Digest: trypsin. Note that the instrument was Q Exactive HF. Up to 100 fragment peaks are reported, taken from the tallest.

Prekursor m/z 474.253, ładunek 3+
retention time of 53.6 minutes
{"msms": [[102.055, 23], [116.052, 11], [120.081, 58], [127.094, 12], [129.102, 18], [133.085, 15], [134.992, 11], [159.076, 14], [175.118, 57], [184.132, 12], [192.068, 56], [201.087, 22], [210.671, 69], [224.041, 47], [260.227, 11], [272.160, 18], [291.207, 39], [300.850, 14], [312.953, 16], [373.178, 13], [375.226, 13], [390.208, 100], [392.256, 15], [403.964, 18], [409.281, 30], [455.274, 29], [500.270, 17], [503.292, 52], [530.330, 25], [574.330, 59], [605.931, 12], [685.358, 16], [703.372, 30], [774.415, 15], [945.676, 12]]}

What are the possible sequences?
TGIVEFAEALSQR (99%)

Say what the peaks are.
y1	175.118
y3	390.208
y4	503.292
y5	574.330
y6	703.372
y7	774.415
b2	159.076
b3	272.160
b5	500.270
y3-NH3	373.178
y6-H2O	685.358
AE internal	201.087
Imm-E	102.055
Imm-F	120.081

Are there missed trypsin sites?
No.

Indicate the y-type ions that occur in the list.
y1, y3, y4, y5, y6 and y7.

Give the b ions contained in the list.
b2, b3 and b5.